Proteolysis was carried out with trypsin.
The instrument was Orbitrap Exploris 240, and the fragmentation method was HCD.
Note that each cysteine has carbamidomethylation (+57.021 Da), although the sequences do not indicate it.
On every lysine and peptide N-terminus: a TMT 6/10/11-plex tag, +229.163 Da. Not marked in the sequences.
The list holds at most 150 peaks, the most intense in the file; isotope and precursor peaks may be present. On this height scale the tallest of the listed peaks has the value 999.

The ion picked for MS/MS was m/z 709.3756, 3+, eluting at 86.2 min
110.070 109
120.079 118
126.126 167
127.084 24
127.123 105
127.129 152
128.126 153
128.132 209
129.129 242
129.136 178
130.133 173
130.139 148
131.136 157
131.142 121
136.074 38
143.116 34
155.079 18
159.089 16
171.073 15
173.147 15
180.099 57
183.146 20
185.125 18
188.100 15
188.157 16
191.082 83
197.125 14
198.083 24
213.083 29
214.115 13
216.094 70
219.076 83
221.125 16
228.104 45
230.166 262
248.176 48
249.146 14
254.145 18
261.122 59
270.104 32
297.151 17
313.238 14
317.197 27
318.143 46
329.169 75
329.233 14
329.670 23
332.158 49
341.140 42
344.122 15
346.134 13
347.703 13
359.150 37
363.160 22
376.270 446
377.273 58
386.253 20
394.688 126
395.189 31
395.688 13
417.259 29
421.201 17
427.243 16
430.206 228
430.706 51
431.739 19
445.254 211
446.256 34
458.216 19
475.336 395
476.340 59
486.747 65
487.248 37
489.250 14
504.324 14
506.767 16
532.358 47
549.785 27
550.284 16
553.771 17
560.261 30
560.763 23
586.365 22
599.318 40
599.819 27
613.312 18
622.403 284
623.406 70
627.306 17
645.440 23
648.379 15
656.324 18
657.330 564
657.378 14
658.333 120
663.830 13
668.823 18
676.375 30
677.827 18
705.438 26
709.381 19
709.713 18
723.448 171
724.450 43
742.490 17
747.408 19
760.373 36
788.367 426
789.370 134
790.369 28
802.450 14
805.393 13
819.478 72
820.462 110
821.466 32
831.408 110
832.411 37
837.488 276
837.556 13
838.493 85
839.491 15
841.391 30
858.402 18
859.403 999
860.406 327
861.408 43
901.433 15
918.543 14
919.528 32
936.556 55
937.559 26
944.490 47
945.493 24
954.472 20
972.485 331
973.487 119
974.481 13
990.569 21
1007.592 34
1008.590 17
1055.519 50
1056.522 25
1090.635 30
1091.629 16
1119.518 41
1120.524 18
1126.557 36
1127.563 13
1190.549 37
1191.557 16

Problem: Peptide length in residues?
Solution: Number of residues: 15.

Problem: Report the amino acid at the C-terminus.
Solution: The residue is lysine (K).

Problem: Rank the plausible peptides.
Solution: SQPDMAIM[+15.9949]AVNTFVK (very strong)

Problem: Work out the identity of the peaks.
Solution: 376.270 is y1, 475.336 is y2, 622.403 is y3, 723.448 is y4, 837.488 is y5, 936.556 is y6, 1007.592 is y7, 317.197 is b1, 445.254 is b2, 657.330 is b4, 788.367 is b5, 859.403 is b6, 972.485 is b7, 1119.518 is b8, 1190.549 is b9, 705.438 is y4-H2O, 819.478 is y5-H2O, 820.462 is y5-NH3, 918.543 is y6-H2O, 919.528 is y6-NH3, 990.569 is y7-NH3, 427.243 is b2-H2O, 841.391 is b6-H2O, 954.472 is b7-H2O, 1055.519 is b8-CH4SO, 1126.557 is b9-CH4SO, 417.259 is a2, 760.373 is a5, 831.408 is a6, 944.490 is a7, 185.125 is internal-AI, 188.100 is internal-NT-CO, 191.082 is internal-M[+15.9949]A-CO, 198.083 is internal-NT-H2O, 213.083 is internal-PD, 214.115 is internal-VN, 216.094 is internal-NT, 219.076 is internal-M[+15.9949]A, 261.122 is internal-IM[+15.9949], 318.143 is internal-M[+15.9949]AV, 332.158 is internal-AIM[+15.9949], 341.140 is internal-QPD, 344.122 is internal-PDM, 363.160 is internal-NTF, 120.079 is imm(F), 230.166 is intact tag, 126.126 is tag reporter, 127.123 is tag reporter, 127.129 is tag reporter, 128.126 is tag reporter, 128.132 is tag reporter, 129.129 is tag reporter, 129.136 is tag reporter, 130.133 is tag reporter, 130.139 is tag reporter, 131.136 is tag reporter, 131.142 is tag reporter, 377.273 is y1 M+1, 446.256 is b2 M+1, 476.340 is y2 M+1, 623.406 is y3 M+1, 658.333 is b4 M+1, 724.450 is y4 M+1, 789.370 is b5 M+1, 790.369 is b5 M+2, 821.466 is y5-NH3 M+1, 832.411 is a6 M+1, 838.493 is y5 M+1, 839.491 is y5 M+2, 860.406 is b6 M+1, 861.408 is b6 M+2, 937.559 is y6 M+1, 945.493 is a7 M+1, 973.487 is b7 M+1, 1008.590 is y7 M+1, 1056.522 is b8-CH4SO M+1, 1120.524 is b8 M+1, 1127.563 is b9-CH4SO M+1, 1191.557 is b9 M+1

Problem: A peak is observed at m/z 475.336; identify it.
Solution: Identity of m/z 475.336: y2 - the last 2 residues (VK), charge 1+.

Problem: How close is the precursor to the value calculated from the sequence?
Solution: The deviation from the calculated m/z of 709.3845 is -12.6 ppm.